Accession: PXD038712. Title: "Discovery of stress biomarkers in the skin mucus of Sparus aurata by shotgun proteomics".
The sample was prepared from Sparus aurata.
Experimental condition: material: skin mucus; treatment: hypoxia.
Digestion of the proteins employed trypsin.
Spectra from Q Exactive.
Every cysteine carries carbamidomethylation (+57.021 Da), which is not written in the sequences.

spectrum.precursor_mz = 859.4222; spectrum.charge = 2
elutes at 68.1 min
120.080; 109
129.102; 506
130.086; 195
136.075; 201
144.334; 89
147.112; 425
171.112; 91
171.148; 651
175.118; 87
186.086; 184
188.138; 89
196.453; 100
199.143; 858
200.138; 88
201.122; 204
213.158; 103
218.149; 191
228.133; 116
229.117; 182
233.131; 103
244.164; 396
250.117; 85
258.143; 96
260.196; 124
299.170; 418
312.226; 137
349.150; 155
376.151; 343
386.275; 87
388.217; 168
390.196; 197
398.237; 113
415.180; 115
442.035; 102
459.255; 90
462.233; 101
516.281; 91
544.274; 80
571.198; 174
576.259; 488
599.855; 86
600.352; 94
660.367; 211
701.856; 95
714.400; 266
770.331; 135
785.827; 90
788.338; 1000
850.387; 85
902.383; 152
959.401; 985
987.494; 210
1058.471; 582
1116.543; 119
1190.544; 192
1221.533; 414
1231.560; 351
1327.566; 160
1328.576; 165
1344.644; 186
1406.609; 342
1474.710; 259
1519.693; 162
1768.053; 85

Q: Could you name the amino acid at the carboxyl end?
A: K (lysine).

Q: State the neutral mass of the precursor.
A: Using (m/z − 1.00728) × 2, the mass is 1716.830 Da.

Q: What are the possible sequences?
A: VVLGQYVGNPDGEGDAK, 99%

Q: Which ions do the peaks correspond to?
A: 129.10 y1-H2O, 130.09 y1-NH3, 136.08 Y immonium, 147.11 y1, 171.11 internal LG, 171.15 a2, 186.09 internal GQ, 199.14 b2, 200.14 y2-H2O, 201.12 y2-NH3, 213.16 internal VL, 218.15 y2, 299.17 internal LGQ, 312.23 b3, 349.15 internal GQY, 390.20 y4, 398.24 internal VLGQ, 462.23 internal LGQY, 571.20 internal PDGEGD, 576.26 y6, 660.37 b6, 770.33 y8-H2O, 788.34 y8, 902.38 y9, 959.40 y10, 1058.47 y11, 1221.53 y12, 1406.61 y14, 1519.69 y15

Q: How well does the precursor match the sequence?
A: Expected m/z 859.4232; deviation -1.2 ppm.

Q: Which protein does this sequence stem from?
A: Glucose-6-phosphate 1-dehydrogenase (G6PD, A0A671W2T6), residues 330 to 346.

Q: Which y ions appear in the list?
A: y1, y2, y4, y6, y8, y9, y10, y11, y12, y14 and y15.

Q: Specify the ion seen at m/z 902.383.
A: m/z 902.383 is due to y9, that is, the last 9 residues (NPDGEGDAK), charge 1+.